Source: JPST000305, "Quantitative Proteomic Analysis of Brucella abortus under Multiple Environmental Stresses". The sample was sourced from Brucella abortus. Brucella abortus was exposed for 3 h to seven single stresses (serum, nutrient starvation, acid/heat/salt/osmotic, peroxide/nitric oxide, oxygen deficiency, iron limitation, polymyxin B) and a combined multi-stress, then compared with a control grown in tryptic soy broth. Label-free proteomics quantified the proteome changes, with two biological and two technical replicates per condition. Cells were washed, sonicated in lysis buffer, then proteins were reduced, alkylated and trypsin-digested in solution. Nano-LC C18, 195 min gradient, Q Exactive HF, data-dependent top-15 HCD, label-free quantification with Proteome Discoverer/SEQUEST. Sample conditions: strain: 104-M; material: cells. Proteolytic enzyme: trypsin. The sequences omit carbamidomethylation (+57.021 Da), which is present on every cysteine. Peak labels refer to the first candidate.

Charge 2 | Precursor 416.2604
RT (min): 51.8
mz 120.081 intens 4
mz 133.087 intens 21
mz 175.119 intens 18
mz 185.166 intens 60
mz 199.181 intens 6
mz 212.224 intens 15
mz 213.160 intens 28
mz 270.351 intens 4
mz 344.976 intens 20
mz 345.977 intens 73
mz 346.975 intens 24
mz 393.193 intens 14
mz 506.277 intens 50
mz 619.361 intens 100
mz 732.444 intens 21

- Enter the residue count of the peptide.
  7 amino acid residues.

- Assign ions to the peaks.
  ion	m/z
y1 +R	175.12
y3 +SM	393.19
y4 +L	506.28
y5 +L	619.36
y6 +L	732.44
b2 +VL	213.16
a2	185.17

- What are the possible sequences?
  VLLLSMR, firm, 99%

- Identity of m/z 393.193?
  The ion y3 accounts for m/z 393.193: the last 3 residues (SMR), charge 1+.

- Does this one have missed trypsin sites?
  No missed cleavages.